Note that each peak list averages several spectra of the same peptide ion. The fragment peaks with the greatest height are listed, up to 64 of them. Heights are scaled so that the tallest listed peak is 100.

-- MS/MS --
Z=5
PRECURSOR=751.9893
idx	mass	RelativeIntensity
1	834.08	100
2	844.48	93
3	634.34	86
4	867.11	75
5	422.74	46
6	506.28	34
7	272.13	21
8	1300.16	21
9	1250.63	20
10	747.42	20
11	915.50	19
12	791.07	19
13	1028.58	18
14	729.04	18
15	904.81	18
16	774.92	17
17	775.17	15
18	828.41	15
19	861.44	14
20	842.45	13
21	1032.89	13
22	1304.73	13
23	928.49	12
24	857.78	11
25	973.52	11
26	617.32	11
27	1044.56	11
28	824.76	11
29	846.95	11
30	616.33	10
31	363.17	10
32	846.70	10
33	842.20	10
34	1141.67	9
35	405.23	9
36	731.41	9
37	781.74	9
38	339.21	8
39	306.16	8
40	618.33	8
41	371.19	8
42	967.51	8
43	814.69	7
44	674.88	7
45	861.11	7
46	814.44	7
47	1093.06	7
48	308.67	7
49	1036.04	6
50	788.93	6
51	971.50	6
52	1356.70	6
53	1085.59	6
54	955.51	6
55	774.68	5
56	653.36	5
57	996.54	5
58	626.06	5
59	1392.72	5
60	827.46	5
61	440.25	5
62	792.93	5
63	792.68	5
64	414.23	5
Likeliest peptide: GVSKLEVNRDHLLDELDHNWEVLAEPIQTVMR
Assignment confidence: firm
Also possible: none in contention
Chemical formula: C164H263N47O52S
Theoretical neutral mass: 3754.9101 Da
Explained intensity: 68%
From protein: Adenylosuccinate lyase (purB, P0AB89)
Organism: Escherichia coli
Stretches of unproven order: G1-H11, L13-D14, E15-D17, M31-R32
Peak labels: b21(3+) 834.08, y7 844.48, y5 634.34, b22(3+) 867.11, y7(2+) 422.74, y4 506.28, b22(2+) 1300.16, b21(2+) 1250.63, y6 747.42, b20(3+) 791.07, b19(3+) 729.04, b23(3+) 904.81, b24(3+) 928.49, y8 973.52, y5-17 617.32, y9 1044.56, y5-18 616.33, y3 405.23, internal PIQ 339.21, y2 306.16, b11(2+) 618.33, b17(2+) 967.51, b12(2+) 674.88, b19(2+) 1093.06, y5-18(2+) 308.67, b18(2+) 1036.04, b14(2+) 788.93, b25(3+) 971.50, b23(2+) 1356.70, y8-18 955.51, internal PIQT 440.25

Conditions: Sample origin: Escherichia coli. The fragments were produced by HCD.